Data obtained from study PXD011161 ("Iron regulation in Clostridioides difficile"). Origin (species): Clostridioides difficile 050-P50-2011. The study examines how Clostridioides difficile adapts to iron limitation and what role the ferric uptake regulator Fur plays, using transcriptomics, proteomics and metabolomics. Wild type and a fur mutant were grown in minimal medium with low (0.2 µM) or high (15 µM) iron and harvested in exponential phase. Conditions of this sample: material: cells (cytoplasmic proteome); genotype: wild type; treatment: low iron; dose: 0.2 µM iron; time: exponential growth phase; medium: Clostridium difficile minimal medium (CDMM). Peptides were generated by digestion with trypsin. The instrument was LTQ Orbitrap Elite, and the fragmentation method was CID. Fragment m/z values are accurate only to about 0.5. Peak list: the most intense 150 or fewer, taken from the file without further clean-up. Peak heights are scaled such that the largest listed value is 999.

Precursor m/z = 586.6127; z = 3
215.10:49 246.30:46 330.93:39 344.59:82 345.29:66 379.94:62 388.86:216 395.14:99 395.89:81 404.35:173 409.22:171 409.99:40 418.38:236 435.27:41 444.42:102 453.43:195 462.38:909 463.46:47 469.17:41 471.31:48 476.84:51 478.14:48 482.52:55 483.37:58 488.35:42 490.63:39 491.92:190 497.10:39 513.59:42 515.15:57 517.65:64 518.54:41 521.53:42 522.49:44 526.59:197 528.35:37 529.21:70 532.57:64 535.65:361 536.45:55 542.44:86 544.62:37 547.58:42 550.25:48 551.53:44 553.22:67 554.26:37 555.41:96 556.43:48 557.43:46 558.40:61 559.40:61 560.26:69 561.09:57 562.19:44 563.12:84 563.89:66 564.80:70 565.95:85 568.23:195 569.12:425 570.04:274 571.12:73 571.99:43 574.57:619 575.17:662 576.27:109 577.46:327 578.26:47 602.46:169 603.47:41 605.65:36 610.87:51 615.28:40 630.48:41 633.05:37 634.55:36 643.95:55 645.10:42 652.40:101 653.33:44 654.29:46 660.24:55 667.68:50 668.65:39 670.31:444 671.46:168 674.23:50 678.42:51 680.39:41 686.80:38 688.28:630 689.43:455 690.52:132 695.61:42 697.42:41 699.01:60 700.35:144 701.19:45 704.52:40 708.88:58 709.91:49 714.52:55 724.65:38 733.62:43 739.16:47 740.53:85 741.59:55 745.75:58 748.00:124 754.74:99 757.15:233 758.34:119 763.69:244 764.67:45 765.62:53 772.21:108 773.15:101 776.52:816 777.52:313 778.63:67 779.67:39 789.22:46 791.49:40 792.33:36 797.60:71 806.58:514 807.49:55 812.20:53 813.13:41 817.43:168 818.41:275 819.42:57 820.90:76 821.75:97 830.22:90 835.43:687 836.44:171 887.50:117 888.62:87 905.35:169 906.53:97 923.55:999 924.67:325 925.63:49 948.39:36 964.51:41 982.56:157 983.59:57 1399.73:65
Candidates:
  VDEENTFFSSNEIVK - 0.99
Modifications: none; Theoretical neutral mass: 1756.8156 Da; Mass error: +0.4 ppm; Explained intensity: 51%; Bond coverage: 11 of 14; Measured neutral mass: 1756.816 Da; Order taken from the database: E3-T6
Interpreted peaks:
- y2+, 246.30
- y4+, 488.35
- y5+, 602.46
- y6+, 689.43
- y7+, 776.52
- y7++, 388.86
- y8+, 923.55
- y8++, 462.38
- y14++, 830.22
- b2+, 215.10
- b6+, 688.28
- b7+, 835.43
- b7++, 418.38
- b8+, 982.56
- b8++, 491.92
- b12++, 700.35
- b13++, 757.15
- b14++, 806.58
- y4-NH3+, 471.31
- y8-H2O++, 453.43
- y10-H2O++, 577.46
- b6-H2O+, 670.31
- b7-H2O+, 817.43
- b7-NH3+, 818.41
- b7-H2O++, 409.22
- b13-H2O++, 748.00
- b9++ or y9++, 535.65
- y5+ M+1, 603.47
- y6+ M+1, 690.52
- y7+ M+1, 777.52
- b7-NH3+ M+1, 819.42
- b7+ M+1, 836.44
- y8+ M+1, 924.67
- b8+ M+1, 983.59